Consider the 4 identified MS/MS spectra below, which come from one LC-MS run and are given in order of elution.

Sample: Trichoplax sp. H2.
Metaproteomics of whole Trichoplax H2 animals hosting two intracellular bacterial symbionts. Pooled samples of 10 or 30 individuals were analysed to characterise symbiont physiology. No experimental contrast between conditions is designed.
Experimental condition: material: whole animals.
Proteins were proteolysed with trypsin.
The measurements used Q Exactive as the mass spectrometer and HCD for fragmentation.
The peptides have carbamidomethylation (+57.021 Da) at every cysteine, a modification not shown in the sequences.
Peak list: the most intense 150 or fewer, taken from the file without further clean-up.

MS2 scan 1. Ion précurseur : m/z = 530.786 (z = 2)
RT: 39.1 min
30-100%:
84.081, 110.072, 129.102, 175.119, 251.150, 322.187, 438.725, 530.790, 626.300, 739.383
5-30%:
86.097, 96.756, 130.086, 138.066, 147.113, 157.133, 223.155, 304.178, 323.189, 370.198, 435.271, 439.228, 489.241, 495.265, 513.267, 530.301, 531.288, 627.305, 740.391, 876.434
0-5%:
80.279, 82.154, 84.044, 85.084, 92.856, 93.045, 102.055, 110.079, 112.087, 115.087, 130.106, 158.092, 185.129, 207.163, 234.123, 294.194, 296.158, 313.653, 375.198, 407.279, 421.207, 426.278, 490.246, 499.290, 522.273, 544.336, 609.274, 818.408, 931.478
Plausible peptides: {"ALHLHNAER": 0.99}
Formula: C45H73N17O13; Theoretical neutral mass: 1059.5574 Da; Matched intensity: 75%; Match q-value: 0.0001
Peak annotations: [(175.119, "y_1+"), (375.198, "y_3+"), (489.241, "y_4+"), (626.300, "y_5+"), (313.653, "y_5++"), (739.383, "y_6+"), (370.198, "y_6++"), (438.725, "y_7++"), (495.265, "y_8++"), (185.129, "b_2+"), (322.187, "b_3+"), (435.271, "b_4+"), (158.092, "y_1-NH3+"), (609.274, "y_5-NH3+"), (304.178, "b_3-H2O+"), (157.133, "a_2+"), (294.194, "a_3+"), (407.279, "a_4+"), (522.273, "precursor-NH3++"), (223.155, "LH-CO internal"), (251.150, "LH internal"), (84.044, "E-H2O immonium"), (86.097, "L/I immonium"), (102.055, "E immonium"), (110.072, "H immonium"), (112.087, "R-NH3 immonium"), (323.189, "b_3+ M+1"), (439.228, "y_7++ M+1"), (490.246, "y_4+ M+1"), (627.305, "y_5+ M+1"), (740.391, "y_6+ M+1")]

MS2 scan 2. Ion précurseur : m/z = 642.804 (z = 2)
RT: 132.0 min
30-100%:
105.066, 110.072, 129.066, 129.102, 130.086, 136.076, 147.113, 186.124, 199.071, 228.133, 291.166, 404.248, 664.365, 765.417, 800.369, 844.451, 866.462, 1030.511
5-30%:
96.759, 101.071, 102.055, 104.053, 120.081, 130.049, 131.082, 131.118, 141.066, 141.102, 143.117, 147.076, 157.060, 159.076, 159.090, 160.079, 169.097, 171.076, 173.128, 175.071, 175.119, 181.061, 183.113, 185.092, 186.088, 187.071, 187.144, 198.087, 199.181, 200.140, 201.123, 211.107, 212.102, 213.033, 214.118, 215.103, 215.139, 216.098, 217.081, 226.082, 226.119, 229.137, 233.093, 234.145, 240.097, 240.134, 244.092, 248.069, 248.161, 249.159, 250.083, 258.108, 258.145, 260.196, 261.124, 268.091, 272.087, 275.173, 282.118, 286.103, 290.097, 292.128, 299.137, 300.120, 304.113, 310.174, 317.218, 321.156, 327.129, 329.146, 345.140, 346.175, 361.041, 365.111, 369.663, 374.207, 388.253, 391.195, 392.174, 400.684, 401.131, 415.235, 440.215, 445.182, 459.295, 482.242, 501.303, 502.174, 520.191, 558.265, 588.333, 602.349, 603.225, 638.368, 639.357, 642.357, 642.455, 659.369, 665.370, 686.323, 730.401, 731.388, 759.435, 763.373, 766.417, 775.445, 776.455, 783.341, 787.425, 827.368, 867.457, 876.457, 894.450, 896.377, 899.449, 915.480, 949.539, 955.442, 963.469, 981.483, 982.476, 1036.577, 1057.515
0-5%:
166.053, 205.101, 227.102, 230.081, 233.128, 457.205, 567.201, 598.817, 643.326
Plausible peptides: {"[Acetyl]-SSSDTTPYIGSK": 0.99}
Formula: C54H85N13O23; Theoretical neutral mass: 1283.5881 Da; Matched intensity: 32%; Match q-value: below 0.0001
Peak annotations: [(147.113, "y_1+"), (234.145, "y_2+"), (291.166, "y_3+"), (404.248, "y_4+"), (664.365, "y_6+"), (765.417, "y_7+"), (866.462, "y_8+"), (981.483, "y_9+"), (130.049, "b_1+"), (217.081, "b_2+"), (304.113, "b_3+"), (520.191, "b_5+"), (129.102, "y_1-H2O+"), (130.086, "y_1-NH3+"), (374.207, "y_7-H2O++"), (963.469, "y_9-H2O+"), (482.242, "y_9-H2O++"), (199.071, "b_2-H2O+"), (286.103, "b_3-H2O+"), (401.131, "b_4-H2O+"), (502.174, "b_5-H2O+"), (603.225, "b_6-H2O+"), (102.055, "a_1+"), (240.134, "IGS-H2O internal"), (258.145, "IGS internal"), (272.087, "SSD-H2O internal"), (290.097, "SSD internal"), (136.076, "Y immonium"), (665.370, "y_6+ M+1"), (766.417, "y_7+ M+1")]
Further peaks fit a co-eluting peptide: SGHYIQNVDAGGAAEAAGLK (3+, m/z 643.65): y_2+ 260.196, b_3+ 282.118, y_3+ 317.218, y_4+ 388.253, b_4+ 445.182, y_5+ 459.295, b_5+ 558.265, y_6+ 588.333, y_7+ 659.369, b_6+ 686.323, y_9+ 787.425, b_7+ 800.369, y_10+ 844.451, y_12+ 1030.511

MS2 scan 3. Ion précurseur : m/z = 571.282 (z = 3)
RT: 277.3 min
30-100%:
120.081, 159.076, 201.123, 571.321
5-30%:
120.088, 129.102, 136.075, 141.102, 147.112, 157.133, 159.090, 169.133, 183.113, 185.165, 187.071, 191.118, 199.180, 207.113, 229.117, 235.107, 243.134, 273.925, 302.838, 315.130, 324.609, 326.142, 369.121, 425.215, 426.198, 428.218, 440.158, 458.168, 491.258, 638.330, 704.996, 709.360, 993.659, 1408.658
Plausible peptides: {"DAAGLILDSM[Oxidation]AFASTGR": 0.90}
Formula: C72H118N20O26S; Theoretical neutral mass: 1710.8247 Da; Matched intensity: 30%; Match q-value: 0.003
Peak annotations: [(491.258, "y_5+"), (638.330, "y_6+"), (709.360, "y_7+"), (187.071, "b_2+"), (315.130, "b_4+"), (428.218, "b_5+"), (159.076, "a_2+"), (120.081, "F immonium")]

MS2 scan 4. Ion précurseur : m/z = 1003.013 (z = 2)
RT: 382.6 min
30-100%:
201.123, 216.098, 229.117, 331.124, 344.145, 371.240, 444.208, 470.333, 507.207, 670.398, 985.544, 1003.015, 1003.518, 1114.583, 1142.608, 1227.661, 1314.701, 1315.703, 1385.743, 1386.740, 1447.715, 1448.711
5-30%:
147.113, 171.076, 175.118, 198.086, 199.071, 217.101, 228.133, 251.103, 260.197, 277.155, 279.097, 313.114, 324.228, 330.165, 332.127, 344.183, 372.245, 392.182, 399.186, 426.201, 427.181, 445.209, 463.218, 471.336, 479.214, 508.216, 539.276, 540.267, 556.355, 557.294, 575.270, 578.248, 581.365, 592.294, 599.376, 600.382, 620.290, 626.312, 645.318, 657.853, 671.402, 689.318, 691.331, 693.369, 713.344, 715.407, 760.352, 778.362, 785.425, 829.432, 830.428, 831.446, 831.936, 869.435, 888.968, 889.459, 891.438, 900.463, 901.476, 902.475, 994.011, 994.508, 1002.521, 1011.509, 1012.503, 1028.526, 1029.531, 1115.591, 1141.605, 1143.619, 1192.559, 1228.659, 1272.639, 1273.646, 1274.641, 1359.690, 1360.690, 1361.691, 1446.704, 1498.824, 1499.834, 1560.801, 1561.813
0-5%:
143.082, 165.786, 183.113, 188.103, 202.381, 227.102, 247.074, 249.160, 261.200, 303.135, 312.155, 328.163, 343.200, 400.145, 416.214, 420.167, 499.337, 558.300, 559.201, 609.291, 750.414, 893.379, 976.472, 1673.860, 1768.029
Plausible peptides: {"DIDYLASLESLDNGKPVR": 0.99}
Formula: C87H141N23O31; Theoretical neutral mass: 2004.0164 Da; Matched intensity: 53%; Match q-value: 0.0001
Peak annotations: [(175.118, "y_1+"), (371.240, "y_3+"), (499.337, "y_4+"), (556.355, "y_5+"), (670.398, "y_6+"), (785.425, "y_7+"), (985.544, "y_9+"), (1114.583, "y_10+"), (1227.661, "y_11+"), (1314.701, "y_12+"), (657.853, "y_12++"), (1385.743, "y_13+"), (693.369, "y_13++"), (1498.824, "y_14+"), (831.446, "y_15++"), (888.968, "y_16++"), (229.117, "b_2+"), (344.145, "b_3+"), (507.207, "b_4+"), (620.290, "b_5+"), (691.331, "b_6+"), (778.362, "b_7+"), (891.438, "b_8+"), (760.352, "b_7-H2O+"), (201.123, "a_2+"), (479.214, "a_4+"), (592.294, "a_5+"), (994.011, "precursor-H2O++"), (1003.015, "precursor++"), (249.160, "YL-CO internal"), (251.103, "DY-CO internal"), (277.155, "YL internal"), (279.097, "DY internal"), (312.155, "SLE-H2O internal"), (330.165, "SLE internal"), (392.182, "IDY internal"), (463.218, "DYLA internal"), (372.245, "y_3+ M+1"), (671.402, "y_6+ M+1"), (994.508, "precursor-H2O++ M+1"), (1003.518, "precursor++ M+1"), (1115.591, "y_10+ M+1"), (1228.659, "y_11+ M+1"), (1315.703, "y_12+ M+1"), (1386.740, "y_13+ M+1"), (1499.834, "y_14+ M+1")]